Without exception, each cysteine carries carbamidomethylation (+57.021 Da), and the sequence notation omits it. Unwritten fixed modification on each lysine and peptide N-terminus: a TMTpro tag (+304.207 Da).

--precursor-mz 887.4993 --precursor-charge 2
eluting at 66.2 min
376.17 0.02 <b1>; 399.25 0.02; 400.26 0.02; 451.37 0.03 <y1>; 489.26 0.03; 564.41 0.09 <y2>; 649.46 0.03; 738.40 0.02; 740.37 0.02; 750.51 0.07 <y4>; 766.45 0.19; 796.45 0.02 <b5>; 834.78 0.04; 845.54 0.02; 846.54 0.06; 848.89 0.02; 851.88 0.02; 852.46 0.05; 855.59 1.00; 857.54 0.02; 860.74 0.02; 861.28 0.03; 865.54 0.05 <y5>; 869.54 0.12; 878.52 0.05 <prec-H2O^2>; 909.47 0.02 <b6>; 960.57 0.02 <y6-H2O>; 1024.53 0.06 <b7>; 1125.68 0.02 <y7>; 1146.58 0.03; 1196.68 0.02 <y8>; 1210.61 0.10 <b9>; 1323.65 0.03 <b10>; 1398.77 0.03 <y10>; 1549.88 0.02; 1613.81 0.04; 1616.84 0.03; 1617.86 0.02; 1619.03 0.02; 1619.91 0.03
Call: ATTAM(ox)LDADLK
How sure: firm
Elemental formula: C64[13C]14H134N14[15N]4O25S
Error: +0.1 ppm
Order not fixed by the main ion series: A8-D9

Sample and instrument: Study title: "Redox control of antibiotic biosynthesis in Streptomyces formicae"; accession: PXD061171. Source species: Streptomyces formicae. Experimental condition: material: whole-cell biomass; medium: SFM agar; time: 5 days growth. Proteins were proteolysed with trypsin. Fragmentation was carried out by CID, with Orbitrap Eclipse as the instrument. Fragments were measured at unit resolution, so match them within 0.5 m/z.